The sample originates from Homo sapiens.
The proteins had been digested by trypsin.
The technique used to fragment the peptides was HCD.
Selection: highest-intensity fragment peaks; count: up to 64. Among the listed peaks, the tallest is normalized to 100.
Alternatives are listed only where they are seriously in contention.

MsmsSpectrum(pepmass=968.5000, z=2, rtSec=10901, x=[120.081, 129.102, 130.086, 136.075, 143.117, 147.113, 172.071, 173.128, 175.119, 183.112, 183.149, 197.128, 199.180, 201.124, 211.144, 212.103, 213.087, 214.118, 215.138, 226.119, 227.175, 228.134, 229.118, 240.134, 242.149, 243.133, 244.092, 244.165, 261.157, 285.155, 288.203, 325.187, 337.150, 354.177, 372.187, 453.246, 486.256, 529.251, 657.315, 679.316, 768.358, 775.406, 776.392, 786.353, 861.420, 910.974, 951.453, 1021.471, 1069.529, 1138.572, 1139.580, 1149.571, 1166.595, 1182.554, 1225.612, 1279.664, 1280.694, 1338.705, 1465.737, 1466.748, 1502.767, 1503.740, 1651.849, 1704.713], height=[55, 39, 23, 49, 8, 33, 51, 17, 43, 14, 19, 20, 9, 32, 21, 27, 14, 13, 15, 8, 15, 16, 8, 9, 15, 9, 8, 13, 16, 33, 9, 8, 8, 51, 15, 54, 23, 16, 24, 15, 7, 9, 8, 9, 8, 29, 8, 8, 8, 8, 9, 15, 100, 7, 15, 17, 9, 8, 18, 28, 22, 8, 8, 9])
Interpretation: [+43.0058]-QISVADLPGLIEGAHMNK
Probability correct: 0.99
Modified residues: carbamylation on the N-terminus
Theoretical neutral mass: 1934.9884 Da
Source protein: GTP-binding protein 10 (GTPBP10, A4D1E9)
Residues whose order the peaks leave open: A5-D6, G9-I11, G13-A14, H15-M16
Annotated peaks: y1 at 147.11, y2 at 261.16, y4 at 529.25, y7 at 786.35, y10 at 1069.53, y11 at 1166.60, y14 at 1465.74, y16 at 1651.85, b1 at 172.07, b2 at 285.16, b3 at 372.19, b6 at 657.32, b12 at 1279.66, y1-H2O at 129.10, y1-NH3 at 130.09, y7-H2O at 768.36, y11-NH3 at 1149.57, b3-H2O at 354.18, b4-H2O at 453.25, y14 isotope at 1466.75